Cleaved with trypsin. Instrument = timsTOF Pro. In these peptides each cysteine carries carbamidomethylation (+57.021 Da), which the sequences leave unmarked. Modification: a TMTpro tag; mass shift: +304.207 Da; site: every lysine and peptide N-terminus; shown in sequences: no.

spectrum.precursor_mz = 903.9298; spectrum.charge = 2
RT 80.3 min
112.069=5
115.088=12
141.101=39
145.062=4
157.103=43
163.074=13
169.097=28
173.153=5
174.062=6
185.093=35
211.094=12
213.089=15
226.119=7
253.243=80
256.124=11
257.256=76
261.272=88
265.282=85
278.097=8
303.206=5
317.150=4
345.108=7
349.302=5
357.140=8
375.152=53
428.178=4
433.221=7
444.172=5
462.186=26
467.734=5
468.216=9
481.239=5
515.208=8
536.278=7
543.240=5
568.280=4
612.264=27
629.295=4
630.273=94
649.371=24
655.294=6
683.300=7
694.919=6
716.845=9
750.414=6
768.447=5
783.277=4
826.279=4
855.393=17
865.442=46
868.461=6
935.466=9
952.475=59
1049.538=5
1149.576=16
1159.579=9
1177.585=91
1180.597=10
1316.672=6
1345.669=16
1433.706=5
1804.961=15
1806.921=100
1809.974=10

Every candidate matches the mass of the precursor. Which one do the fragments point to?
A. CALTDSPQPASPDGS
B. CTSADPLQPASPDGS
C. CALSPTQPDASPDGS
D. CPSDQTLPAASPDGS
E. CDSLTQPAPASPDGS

Result: A, CALTDSPQPASPDGS. Tally of matched b and y ions: 14 for A, 8 for B, 7 for C, 5 for D and 7 for E.

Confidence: 99%
Peak identities:
163.074 → y2
278.097 → y3
375.152 → y4
462.186 → y5
630.273 → y7
855.393 → y9
536.278 → b2
649.371 → b3
750.414 → b4
865.442 → b5
952.475 → b6
1049.538 → b7
1177.585 → b8
1345.669 → b10
145.062 → y2-H2O
357.140 → y4-H2O
444.172 → y5-H2O
515.208 → y6-H2O
612.264 → y7-H2O
1159.579 → b8-H2O
428.178 → internal-DSPQ
481.239 → internal-PQPAS